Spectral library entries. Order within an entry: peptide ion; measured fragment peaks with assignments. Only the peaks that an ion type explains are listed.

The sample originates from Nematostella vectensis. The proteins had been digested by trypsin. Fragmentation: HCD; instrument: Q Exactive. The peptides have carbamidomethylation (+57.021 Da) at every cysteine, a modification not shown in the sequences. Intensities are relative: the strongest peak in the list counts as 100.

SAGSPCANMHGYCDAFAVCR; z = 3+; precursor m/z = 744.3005
pk 159.077 81.4 (b2)
pk 175.119 19.0 (y1)
pk 216.098 51.6 (b3)
pk 230.096 11.2 (int. PC-CO)
pk 258.091 18.3 (int. PC)
pk 275.136 11.8 (a4)
pk 285.120 19.3 (b4-H2O)
pk 303.130 29.1 (b4)
pk 318.123 7.6 (y2-NH3)
pk 329.128 12.0 (int. PCA)
pk 335.149 20.0 (y2)
pk 346.119 3.6 (int. CAN)
pk 434.218 13.1 (y3)
pk 443.170 17.8 (int. PCAN)
pk 505.256 34.1 (y4)
pk 574.211 11.0 (int. PCANM)
pk 652.323 28.6 (y5)
pk 678.284 14.5 (y11++)
pk 711.269 19.6 (int. PCANMH)
pk 723.361 52.8 (y6)
pk 800.827 6.9 (y13++)
pk 801.329 9.5 (y13++ isotope)
pk 836.342 25.6 (y14++)
pk 838.390 18.1 (y7)
pk 907.856 8.0 (y15-NH3++)
pk 916.357 24.0 (y15++)
pk 916.859 36.0 (y15++ isotope)
pk 956.372 13.2 (y16-NH3++)
pk 964.884 100.0 (y16++)
pk 998.415 27.2 (y8)
pk 1008.405 6.4 (y17++)
pk 1027.915 7.2 (y18-H2O++)
pk 1028.398 11.0 (y18-NH3++)
pk 1036.915 20.5 (y18++)
pk 1037.413 30.6 (y18++ isotope)
pk 1161.480 14.1 (y9)
pk 1218.503 70.2 (y10)
pk 1355.564 34.8 (y11)
pk 1486.614 8.0 (y12)
Posterior probability: 0.99

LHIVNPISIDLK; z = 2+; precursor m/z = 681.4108
pk 110.072 33.8 (imm(H))
pk 129.102 25.9 (y1-H2O)
pk 130.086 8.1 (y1-NH3)
pk 147.113 15.3 (y1)
pk 223.155 20.1 (a2)
pk 251.150 100.0 (b2)
pk 260.197 11.9 (y2)
pk 350.219 7.9 (int. HIV)
pk 364.234 37.0 (b3)
pk 526.288 5.4 (int. PISID)
pk 575.336 10.5 (y5)
pk 624.870 8.6 (y11++)
pk 785.479 17.3 (y7)
pk 899.517 11.6 (y8)
pk 998.585 17.3 (y9)
pk 1102.622 4.4 (b10)
pk 1111.672 18.9 (y10)
Posterior probability: 0.99

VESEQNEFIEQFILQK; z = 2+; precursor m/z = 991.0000
pk 147.113 30.0 (y1)
pk 189.087 9.7 (int. ES-CO)
pk 199.072 16.7 (int. ES-H2O)
pk 201.123 49.6 (a2)
pk 217.081 33.5 (int. ES)
pk 229.118 68.1 (b2)
pk 240.098 7.1 (int. EQ-H2O)
pk 242.150 20.1 (int. LQ)
pk 243.109 10.0 (int. QN)
pk 257.161 20.2 (y2-H2O)
pk 258.109 10.1 (int. EQ)
pk 258.144 39.2 (y2-NH3)
pk 275.171 26.2 (y2)
pk 298.141 8.2 (b3-H2O)
pk 316.149 28.1 (b3)
pk 345.142 23.5 (int. SEQ)
pk 388.256 100.0 (y3)
pk 405.176 6.7 (int. EQF)
pk 427.182 10.2 (b4-H2O)
pk 501.338 37.3 (y4)
pk 518.261 7.9 (int. FIEQ)
pk 573.253 7.5 (b5)
pk 648.407 42.3 (y5)
pk 759.438 7.6 (y6-NH3)
pk 759.902 14.8 (y12-H2O++)
pk 776.467 24.6 (y6)
pk 799.306 8.3 (b7-NH3)
pk 816.343 9.8 (b7)
pk 905.509 87.0 (y7)
pk 1018.597 62.3 (y8)
pk 1076.505 7.6 (b9)
pk 1148.622 7.5 (y9-NH3)
pk 1165.656 74.7 (y9)
pk 1276.689 7.5 (y10-H2O)
pk 1294.688 35.3 (y10)
pk 1408.752 52.7 (y11)
pk 1519.775 9.3 (y12-NH3)
pk 1536.795 18.3 (y12)
pk 1752.901 7.0 (y14)
Posterior probability: 0.99

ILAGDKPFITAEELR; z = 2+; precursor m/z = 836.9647
pk 175.119 13.6 (y1)
pk 199.180 22.9 (a2)
pk 227.175 28.2 (b2)
pk 242.149 4.2 (int. LAG)
pk 244.092 3.8 (int. AGD)
pk 244.129 9.0 (int. DK)
pk 288.202 19.3 (y2)
pk 298.213 4.5 (b3)
pk 301.150 4.3 (int. GDK)
pk 357.176 9.0 (int. LAGD)
pk 372.188 10.2 (int. AGDK)
pk 417.247 3.6 (y3)
pk 470.260 12.1 (b5)
pk 538.289 3.7 (y9++)
pk 598.356 7.9 (b6)
pk 602.340 16.9 (y10++)
pk 617.321 3.8 (y5)
pk 688.363 5.3 (y12++)
pk 718.371 11.3 (y6)
pk 723.882 28.4 (y13++)
pk 780.424 13.6 (y14++)
pk 827.963 7.2 (parent-H2O++)
pk 978.528 6.3 (y8)
pk 1075.576 100.0 (y9)
pk 1203.668 5.9 (y10)
pk 1358.701 2.1 (y12-NH3)
pk 1375.715 6.3 (y12)
pk 1385.737 2.1 (b13)
pk 1446.767 11.1 (y13)
Posterior probability: 0.99